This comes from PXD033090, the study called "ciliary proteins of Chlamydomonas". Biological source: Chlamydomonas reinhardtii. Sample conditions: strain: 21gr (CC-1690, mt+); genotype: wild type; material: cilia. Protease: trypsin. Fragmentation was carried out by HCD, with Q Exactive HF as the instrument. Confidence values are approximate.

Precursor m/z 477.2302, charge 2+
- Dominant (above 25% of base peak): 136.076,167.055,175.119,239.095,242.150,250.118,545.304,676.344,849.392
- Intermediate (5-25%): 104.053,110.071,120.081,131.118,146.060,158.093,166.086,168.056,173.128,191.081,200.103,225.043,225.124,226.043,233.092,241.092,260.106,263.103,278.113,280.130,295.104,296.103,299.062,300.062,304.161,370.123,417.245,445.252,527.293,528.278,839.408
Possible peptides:
* NYMQLER, 99%
Precursor mass error: +2.3 ppm
Share of listed intensity explained: 58%
Protein: Dynein regulatory complex subunit 4 (DRC4, Q7XJ96)
Position in protein: 49-55
Species: Chlamydomonas reinhardtii
Fragment annotation: 250.118 a2, 676.344 y5, 136.076 Imm-Y, 175.119 y1, 545.304 y4, 242.150 int. QL, 417.245 y3, 104.053 Imm-M, 278.113 b2, 260.106 b2-H2O, 528.278 y4-NH3, 304.161 y2, 527.293 y4-H2O, 839.408 y6, 158.093 y1-NH3